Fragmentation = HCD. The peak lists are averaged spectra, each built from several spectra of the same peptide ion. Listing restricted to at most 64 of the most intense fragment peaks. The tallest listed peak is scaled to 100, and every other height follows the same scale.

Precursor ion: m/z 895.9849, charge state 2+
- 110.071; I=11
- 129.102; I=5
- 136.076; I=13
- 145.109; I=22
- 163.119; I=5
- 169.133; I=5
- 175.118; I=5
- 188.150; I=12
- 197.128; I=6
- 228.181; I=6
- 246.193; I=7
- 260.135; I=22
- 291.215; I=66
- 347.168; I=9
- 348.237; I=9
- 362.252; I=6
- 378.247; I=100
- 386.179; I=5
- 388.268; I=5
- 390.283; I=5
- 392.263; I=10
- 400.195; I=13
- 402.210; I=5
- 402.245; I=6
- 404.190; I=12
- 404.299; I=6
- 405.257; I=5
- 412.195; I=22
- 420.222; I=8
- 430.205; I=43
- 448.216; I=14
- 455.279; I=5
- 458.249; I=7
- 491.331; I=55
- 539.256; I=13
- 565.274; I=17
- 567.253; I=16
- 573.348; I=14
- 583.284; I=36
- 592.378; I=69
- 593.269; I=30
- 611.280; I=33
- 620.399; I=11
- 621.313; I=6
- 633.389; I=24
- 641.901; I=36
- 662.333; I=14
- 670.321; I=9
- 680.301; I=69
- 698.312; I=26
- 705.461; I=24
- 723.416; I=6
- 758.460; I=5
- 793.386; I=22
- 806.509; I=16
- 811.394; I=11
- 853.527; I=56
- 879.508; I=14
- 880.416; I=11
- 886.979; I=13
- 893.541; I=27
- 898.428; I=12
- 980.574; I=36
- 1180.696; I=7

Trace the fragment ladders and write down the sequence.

The precursor's neutral mass is 1789.955 Da, given m/z 895.9849 and charge 2+.

The y ions, taken from the C-terminus, build up from water plus a proton (19.018):
y1 291.215: +272.197 = K(+144.10)
y2 378.247: +87.032 = S
y3 491.331: +113.084 = L/I
y4 592.378: +101.047 = T
y5 705.461: +113.083 = L/I
y6 806.509: +101.048 = T
y7 893.541: +87.032 = S
y8 980.574: +87.033 = S
y10 1180.696: +200.122 = tentatively L/I + S, or T + V, order unknown
What is left from the last y ion to MH+: 610.27 = a gap, not read here

Starting from a proton (1.007), the b series reads from the N-terminus:
b1 260.135: +259.128 = D with the terminal +144.10
b2 347.168: +87.033 = S
b3 448.216: +101.048 = T
b4 611.280: +163.064 = Y
b5 698.312: +87.032 = S
b6 811.394: +113.082 = L/I
b7 898.428: +87.034 = S

Match = [iTRAQ4plex]-DSTYSLSSTLTLSK[iTRAQ4plex], mass (calc.) = 1789.955 Da. Note that the steps do not separate L from I.

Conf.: 99%
Peak labels:
136.076: imm Y
145.109: intact tag
260.135: b1
291.215: y1
347.168: b2
378.247: y2
420.222: a3
430.205: b3-H2O
448.216: b3
491.331: y3
583.284: a4
592.378: y4
593.269: b4-H2O
611.280: b4
670.321: a5
680.301: b5-H2O
698.312: b5
705.461: y5
793.386: b6-H2O
806.509: y6
811.394: b6
880.416: b7-H2O
886.979: p-H2O²⁺
893.541: y7
898.428: b7
980.574: y8
1180.696: y10